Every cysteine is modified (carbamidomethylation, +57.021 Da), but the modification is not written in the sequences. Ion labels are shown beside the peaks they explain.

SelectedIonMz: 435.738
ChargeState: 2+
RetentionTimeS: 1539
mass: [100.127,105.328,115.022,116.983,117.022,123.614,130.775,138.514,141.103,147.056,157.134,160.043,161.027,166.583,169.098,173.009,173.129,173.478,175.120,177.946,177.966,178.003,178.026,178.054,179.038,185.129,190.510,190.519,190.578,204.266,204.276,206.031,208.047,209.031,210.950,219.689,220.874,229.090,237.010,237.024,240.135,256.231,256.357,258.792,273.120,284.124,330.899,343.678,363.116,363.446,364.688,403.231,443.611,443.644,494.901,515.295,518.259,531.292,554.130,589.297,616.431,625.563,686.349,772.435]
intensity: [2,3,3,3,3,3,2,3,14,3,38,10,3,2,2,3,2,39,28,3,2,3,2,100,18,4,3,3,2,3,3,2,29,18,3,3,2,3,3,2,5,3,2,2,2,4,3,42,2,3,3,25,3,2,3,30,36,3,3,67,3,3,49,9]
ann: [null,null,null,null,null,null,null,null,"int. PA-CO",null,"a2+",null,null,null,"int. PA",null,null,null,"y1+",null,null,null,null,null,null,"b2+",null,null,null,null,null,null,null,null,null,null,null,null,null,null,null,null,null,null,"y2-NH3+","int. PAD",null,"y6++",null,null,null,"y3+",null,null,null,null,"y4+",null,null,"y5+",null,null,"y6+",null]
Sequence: ALPADIDR
Reliability: firm, 98%
Alternatives: none found
Molecular formula: C37H63N11O13
Monoisotopic mass: 869.4607 Da
Explained intensity: 46%
Backbone bonds with an ion: 5 of 7
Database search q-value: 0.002
Neutral mass: 869.461 Da

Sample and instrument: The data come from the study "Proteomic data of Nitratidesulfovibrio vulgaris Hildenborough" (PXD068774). The analysed material came from Nitratidesulfovibrio vulgaris str. Hildenborough. Protease: trypsin. For these measurements the instrument was Orbitrap Fusion and fragmentation was done by HCD.